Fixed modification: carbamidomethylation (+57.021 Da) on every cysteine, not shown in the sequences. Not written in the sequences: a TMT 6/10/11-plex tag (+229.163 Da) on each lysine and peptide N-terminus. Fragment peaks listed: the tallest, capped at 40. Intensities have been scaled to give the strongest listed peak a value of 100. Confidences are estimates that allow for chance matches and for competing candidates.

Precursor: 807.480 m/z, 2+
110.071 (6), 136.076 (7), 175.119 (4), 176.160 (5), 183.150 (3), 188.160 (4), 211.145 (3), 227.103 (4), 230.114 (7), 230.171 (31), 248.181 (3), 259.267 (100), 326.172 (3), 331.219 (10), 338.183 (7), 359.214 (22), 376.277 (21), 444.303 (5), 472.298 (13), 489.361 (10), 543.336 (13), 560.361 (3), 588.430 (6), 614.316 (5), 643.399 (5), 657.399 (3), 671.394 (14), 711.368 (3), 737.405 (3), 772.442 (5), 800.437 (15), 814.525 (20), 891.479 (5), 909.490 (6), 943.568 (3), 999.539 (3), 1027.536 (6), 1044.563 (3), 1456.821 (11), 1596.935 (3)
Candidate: ELAQEPEVLK [high, 99%]
Mods: only the fixed ones
Share of listed intensity explained: 49%
Cleavages seen: 8 of 9
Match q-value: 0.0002
Protein match: Probable ATP-dependent RNA helicase YfmL (yfmL, O34750)
Fragment assignments: 230.17 (whole tag), 359.21 (b1), 376.28 (y1), 814.53 (y5), 800.44 (b5), 671.39 (b4), 472.30 (b2), 543.34 (b3), 489.36 (y2), 331.22 (a1), 588.43 (y3), 772.44 (a5), 643.40 (a4), 444.30 (a2), 326.17 (PEV internal), 943.57 (y6)

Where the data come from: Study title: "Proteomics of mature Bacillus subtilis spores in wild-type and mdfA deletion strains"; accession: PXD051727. Sampled organism(s): Bacillus subtilis PY79. The sample: strain: PY79; material: mature spores; extract: high pH reversed-phase peptide fraction; fraction: 2. Proteins were digested with trypsin. These spectra were measured on Orbitrap Fusion.